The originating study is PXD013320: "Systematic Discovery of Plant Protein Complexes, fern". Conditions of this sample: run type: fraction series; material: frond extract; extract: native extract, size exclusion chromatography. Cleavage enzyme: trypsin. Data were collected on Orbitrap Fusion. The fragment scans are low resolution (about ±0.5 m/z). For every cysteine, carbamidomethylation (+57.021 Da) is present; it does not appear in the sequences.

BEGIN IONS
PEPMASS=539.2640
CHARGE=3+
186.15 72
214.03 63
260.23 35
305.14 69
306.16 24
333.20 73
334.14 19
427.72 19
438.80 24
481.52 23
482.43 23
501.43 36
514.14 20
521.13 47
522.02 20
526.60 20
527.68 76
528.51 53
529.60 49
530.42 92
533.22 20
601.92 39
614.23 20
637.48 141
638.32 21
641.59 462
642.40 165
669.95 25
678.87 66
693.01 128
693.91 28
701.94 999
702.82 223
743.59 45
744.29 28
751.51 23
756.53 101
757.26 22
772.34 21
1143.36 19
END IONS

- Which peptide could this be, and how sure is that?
  NVEALMDHPSFDIK (confidence 99%)

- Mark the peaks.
  260.23 (y2 +IK), 305.14 (y5²⁺ +SFD), 601.92 (y10²⁺), 637.48 (y11²⁺ +A), 701.94 (y12²⁺ +E), 751.51 (y13²⁺ +V), 501.43 (y13³⁺), 214.03 (b2 +NV), 678.87 (b12²⁺), 693.01 (y12-H2O²⁺), 669.95 (b12-H2O²⁺), 186.15 (a2)

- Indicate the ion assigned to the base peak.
  The peak at m/z 701.94 belongs to y12²⁺, i.e. the last 12 residues (EALMDHPSFDIK), charge 2+.